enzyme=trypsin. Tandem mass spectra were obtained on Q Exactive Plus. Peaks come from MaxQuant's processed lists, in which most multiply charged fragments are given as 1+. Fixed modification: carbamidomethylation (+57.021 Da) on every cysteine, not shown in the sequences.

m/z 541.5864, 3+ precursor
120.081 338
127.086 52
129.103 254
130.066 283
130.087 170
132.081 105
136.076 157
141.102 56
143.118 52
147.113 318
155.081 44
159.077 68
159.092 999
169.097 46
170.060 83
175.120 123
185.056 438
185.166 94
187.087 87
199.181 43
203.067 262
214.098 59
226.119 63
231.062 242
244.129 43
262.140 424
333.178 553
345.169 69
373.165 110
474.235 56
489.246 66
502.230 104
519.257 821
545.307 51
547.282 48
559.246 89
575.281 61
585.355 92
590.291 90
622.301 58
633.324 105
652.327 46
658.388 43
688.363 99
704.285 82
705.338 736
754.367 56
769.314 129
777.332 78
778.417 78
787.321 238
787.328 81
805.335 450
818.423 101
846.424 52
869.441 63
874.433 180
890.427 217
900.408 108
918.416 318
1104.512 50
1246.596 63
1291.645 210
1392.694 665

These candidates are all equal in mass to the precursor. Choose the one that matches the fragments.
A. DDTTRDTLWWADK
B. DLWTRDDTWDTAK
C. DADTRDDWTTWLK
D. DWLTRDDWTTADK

Final answer: A, DDTTRDTLWWADK. For the b and y ions, the match counts are 13 for A, 3 for B, 3 for C and 4 for D.

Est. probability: 99%
Peak assignments:
- 129.103: y1-H2O
- 130.087: y1-NH3
- 147.113: y1
- 159.092: imm. W
- 203.067: a2
- 231.062: b2
- 244.129: y2-H2O
- 262.140: y2
- 333.178: y3
- 345.169: int. WW-CO
- 373.165: int. WW
- 474.235: int. DTTR
- 502.230: y4-NH3
- 519.257: y4
- 704.285: b6
- 705.338: y5
- 754.367: y12²⁺
- 787.321: b7-H2O
- 805.335: b7
- 818.423: y6
- 890.427: a8
- 900.408: b8-H2O
- 918.416: b8
- 1291.645: y10
- 1392.694: y11